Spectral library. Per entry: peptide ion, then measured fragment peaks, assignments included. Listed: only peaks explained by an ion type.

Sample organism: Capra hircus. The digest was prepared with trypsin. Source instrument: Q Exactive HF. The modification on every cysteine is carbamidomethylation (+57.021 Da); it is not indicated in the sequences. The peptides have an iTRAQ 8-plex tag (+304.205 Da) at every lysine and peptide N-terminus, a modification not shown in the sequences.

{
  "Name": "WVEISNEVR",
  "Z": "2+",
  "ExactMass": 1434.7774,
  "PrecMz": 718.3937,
  "masses": [102.055, 112.087, 158.093, 159.090, 175.119, 257.161, 274.188, 331.125, 415.199, 430.193, 463.292, 491.288, 500.250, 517.276, 587.281, 590.356, 604.302, 691.400, 828.423, 832.486, 846.433, 945.500, 1033.550],
  "heights": [160, 120, 187, 61, 929, 154, 962, 135, 207, 59, 294, 572, 104, 82, 75, 245, 270, 60, 155, 92, 704, 999, 71],
  "ann": ["Imm-E", "Imm-R-NH3", "y1-NH3", "Imm-W", "y1", "y2-NH3", "y2", "internal-SNE", "y7-NH3^2+", "internal-SNEV", "a1", "b1", "y4-NH3", "y4", "y5-NH3", "b2", "y5", "a3", "y7-H2O", "b4", "y7", "y8", "b6"]
}
How sure: 99%

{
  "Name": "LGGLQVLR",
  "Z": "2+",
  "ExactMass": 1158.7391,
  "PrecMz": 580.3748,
  "masses": [101.071, 112.087, 158.092, 175.119, 228.135, 271.177, 288.203, 299.171, 341.219, 356.193, 370.245, 387.272, 390.302, 418.292, 475.314, 498.304, 515.329, 532.339, 617.428, 628.417, 645.421, 685.435, 725.436, 742.456, 773.481, 872.545],
  "heights": [213, 126, 222, 978, 219, 182, 139, 96, 104, 189, 92, 89, 63, 372, 120, 111, 168, 380, 64, 69, 267, 229, 63, 999, 335, 100],
  "ann": ["Imm-Q", "Imm-R-NH3", "y1-NH3", "y1", "internal-GGL", "y2-NH3", "y2", "internal-GLQ", "internal-LQV", "internal-GGLQ", "y3-NH3", "y3", "a1", "b1", "b2", "y4-NH3", "y4", "b3", "a4", "y5", "b4", "y6", "y7-NH3", "y7", "b5", "b6"]
}
How sure: 99%

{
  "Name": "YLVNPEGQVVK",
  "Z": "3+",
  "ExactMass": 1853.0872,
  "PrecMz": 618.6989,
  "masses": [101.071, 102.055, 136.076, 186.087, 199.108, 212.103, 214.118, 227.102, 275.696, 284.124, 305.208, 315.130, 412.182, 440.278, 451.314, 468.272, 550.383, 553.361, 581.356, 649.451, 652.429, 680.424, 766.472, 794.467, 817.505, 834.529, 1020.567, 1077.585, 1205.646],
  "heights": [121, 26, 42, 207, 303, 69, 73, 365, 29, 141, 233, 31, 137, 165, 741, 999, 627, 172, 875, 172, 90, 515, 75, 809, 27, 104, 31, 36, 24],
  "ann": ["Imm-Q", "Imm-E", "Imm-Y", "internal-GQ", "internal-PE-CO", "internal-NP", "internal-VN", "internal-PE", "y2^2+", "internal-PEG", "whole tag", "internal-EGQ", "internal-PEGQ", "a1", "y1", "b1", "y2", "a2", "b2", "y3", "a3", "b3", "a4", "b4", "y5-NH3", "y5", "b6", "b7", "b8"]
}
How sure: 99%

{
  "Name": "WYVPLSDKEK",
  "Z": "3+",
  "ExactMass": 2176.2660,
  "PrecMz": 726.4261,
  "masses": [136.076, 159.091, 451.314, 463.295, 491.289, 506.831, 562.349, 580.359, 626.355, 654.353, 712.928, 753.421, 762.460, 764.410, 845.497, 974.535, 1012.651, 1214.717, 1424.855],
  "heights": [473, 97, 593, 325, 944, 265, 120, 201, 333, 999, 452, 583, 89, 58, 76, 122, 143, 103, 239],
  "ann": ["Imm-Y", "Imm-W", "y1", "a1", "b1", "y3^2+", "y2-H2O", "y2", "a2", "b2", "y7^2+", "b3", "y8^2+", "internal-SDKE", "internal-PLSDK", "internal-PLSDKE", "y3", "y5", "y7"]
}
How sure: 99%

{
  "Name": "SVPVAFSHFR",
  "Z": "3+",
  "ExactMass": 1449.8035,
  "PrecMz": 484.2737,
  "masses": [110.071, 169.133, 175.119, 197.105, 197.129, 225.099, 257.139, 285.134, 305.163, 322.189, 372.167, 392.241, 459.246, 463.312, 473.299, 491.309, 529.251, 546.283, 687.436, 693.345, 747.363, 764.386, 863.455, 960.510],
  "heights": [611, 465, 349, 58, 204, 190, 87, 80, 77, 177, 89, 913, 111, 265, 291, 999, 110, 288, 72, 298, 104, 648, 195, 94],
  "ann": ["Imm-H", "internal-VP-CO", "y1", "internal-SH-CO", "internal-VP", "internal-SH", "internal-HF-CO", "internal-HF", "y2-NH3", "y2", "internal-FSH", "b1", "y3", "a2", "b2-H2O", "b2", "y4-NH3", "y4", "b4", "y5", "y6-NH3", "y6", "y7", "y8"]
}
How sure: 99%

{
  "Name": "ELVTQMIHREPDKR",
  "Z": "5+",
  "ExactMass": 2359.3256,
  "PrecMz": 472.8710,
  "masses": [101.071, 102.055, 110.071, 158.093, 175.119, 230.113, 232.112, 260.106, 295.699, 304.211, 305.208, 406.256, 410.251, 434.251, 452.263, 495.946, 519.348, 529.324, 538.633, 547.335, 572.315, 605.331, 605.666, 607.416, 612.837, 621.354, 646.404, 677.895, 734.892, 743.412, 743.917, 798.940, 807.443, 857.963, 858.479],
  "heights": [62, 110, 122, 21, 140, 129, 46, 27, 39, 999, 105, 52, 131, 775, 34, 55, 79, 23, 43, 328, 215, 74, 93, 85, 51, 49, 33, 21, 34, 44, 50, 23, 24, 49, 48],
  "ann": ["Imm-Q", "Imm-E", "Imm-H", "y1-NH3", "y1", "internal-TQ", "internal-QM-CO", "internal-QM", "y2-NH3^2+", "y2^2+", "whole tag", "a1", "y4^2+", "b1", "y8^3+", "y9^3+", "a2", "b2-H2O", "y10^3+", "b2", "y11^3+", "y12^3+", "y12^3+ M+1", "y2", "y7-NH3^2+", "y7^2+", "b3", "y8^2+", "y9-NH3^2+", "y9^2+", "y9^2+ M+1", "y10-NH3^2+", "y10^2+", "y11^2+", "b5-NH3"]
}
How sure: 99%